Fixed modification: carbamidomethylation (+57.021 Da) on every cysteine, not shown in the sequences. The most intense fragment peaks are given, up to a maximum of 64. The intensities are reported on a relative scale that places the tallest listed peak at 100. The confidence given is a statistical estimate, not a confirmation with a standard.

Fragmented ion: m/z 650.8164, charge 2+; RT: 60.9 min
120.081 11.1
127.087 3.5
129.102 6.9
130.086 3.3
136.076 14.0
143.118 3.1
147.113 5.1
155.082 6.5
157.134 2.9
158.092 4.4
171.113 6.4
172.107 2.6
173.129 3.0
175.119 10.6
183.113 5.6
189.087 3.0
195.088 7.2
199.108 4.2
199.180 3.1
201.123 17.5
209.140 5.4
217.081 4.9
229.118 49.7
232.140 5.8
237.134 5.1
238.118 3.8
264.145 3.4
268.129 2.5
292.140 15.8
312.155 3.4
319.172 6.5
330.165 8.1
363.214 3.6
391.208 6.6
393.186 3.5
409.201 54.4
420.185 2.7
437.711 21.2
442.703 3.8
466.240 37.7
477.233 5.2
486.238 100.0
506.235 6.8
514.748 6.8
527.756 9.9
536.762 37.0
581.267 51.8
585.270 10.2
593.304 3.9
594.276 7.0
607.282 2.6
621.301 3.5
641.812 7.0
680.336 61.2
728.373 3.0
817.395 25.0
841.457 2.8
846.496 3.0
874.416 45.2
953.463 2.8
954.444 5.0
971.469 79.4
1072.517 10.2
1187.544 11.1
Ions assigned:
* 175.119 = y1 +R
* 232.140 = y2 +G
* 319.172 = y3 +S
* 466.240 = y4 +F
* 581.267 = y5 +D
* 680.336 = y6 +V
* 817.395 = y7 +H
* 409.201 = y7(2+)
* 874.416 = y8 +G
* 437.711 = y8(2+)
* 971.469 = y9 +P
* 486.238 = y9(2+)
* 1072.517 = y10 +T
* 536.762 = y10(2+)
* 1187.544 = y11 +D
* 594.276 = y11(2+)
* 229.118 = b2 +ID
* 330.165 = b3 +T
* 621.301 = b6 +PGH
* 158.092 = y1-NH3
* 953.463 = y9-H2O
* 954.444 = y9-NH3
* 477.233 = y9-H2O(2+)
* 527.756 = y10-H2O(2+)
* 585.270 = y11-H2O(2+)
* 312.155 = b3-H2O
* 201.123 = a2
* 593.304 = a6
* 641.812 = prec-H2O(2+)
* 127.087 = int(PG-CO)
* 155.082 = int(PG)
* 171.113 = int(TP-CO)
* 189.087 = int(DT-CO)
* 195.088 = int(GH)
* 199.108 = int(TP)
* 209.140 = int(HV-CO)
* 217.081 = int(DT)
* 237.134 = int(HV)
* 292.140 = int(PGH)
* 391.208 = int(PGHV)
* 393.186 = int(TPGH)
* 506.235 = int(PGHVD)
* 120.081 = Imm-F
Matches:
1) IDTPGHVDFSGR, 99%
Modifications: none
Theoretical neutral mass: 1299.6208 Da
Error: -1.9 ppm
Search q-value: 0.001
Cleavage: one end was not made by the enzyme
Order not fixed by the main ion series: none

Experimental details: Sample details: organism: Metallosphaera javensis; material: whole cells; treatment: none (host monoculture). The peptides come from proteins digested with trypsin. Spectra from Orbitrap Exploris 480, fragmentation method HCD.